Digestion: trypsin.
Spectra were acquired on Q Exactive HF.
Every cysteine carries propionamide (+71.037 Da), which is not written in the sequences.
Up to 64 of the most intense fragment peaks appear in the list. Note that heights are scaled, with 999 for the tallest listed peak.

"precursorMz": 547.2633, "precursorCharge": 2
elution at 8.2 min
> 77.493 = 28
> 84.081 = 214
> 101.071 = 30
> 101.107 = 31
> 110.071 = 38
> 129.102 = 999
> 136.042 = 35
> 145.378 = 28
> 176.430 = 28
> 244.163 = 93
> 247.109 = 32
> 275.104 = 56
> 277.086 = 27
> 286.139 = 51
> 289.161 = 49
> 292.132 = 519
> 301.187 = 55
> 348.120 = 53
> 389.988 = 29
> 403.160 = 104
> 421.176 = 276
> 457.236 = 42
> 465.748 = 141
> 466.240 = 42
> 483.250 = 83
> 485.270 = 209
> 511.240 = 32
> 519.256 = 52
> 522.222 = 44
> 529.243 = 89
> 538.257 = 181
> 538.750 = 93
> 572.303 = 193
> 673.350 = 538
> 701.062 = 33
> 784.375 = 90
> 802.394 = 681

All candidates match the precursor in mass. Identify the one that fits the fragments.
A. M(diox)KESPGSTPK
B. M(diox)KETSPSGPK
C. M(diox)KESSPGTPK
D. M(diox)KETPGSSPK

Choice B (M(diox)KETSPSGPK). The matched b and y ions number 6 for A, 10 for B, 6 for C and 8 for D.

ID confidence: 85%
Matched peaks:
y_2 244.163
y_3 301.187
y_5 485.270
y_6 572.303
y_7 673.350
y_8 802.394
y_9++ 465.748
b_2 292.132
b_3 421.176
b_4 522.222
y_1-H2O 129.102
y_8-H2O 784.375
y_9-NH3++ 457.236
b_2-NH3 275.104
b_3-H2O 403.160
a_1 136.042
prec-H2O++ 538.257
prec-NH3++ 538.750
TSP internal 286.139
imm K-NH3 84.081
imm K 101.107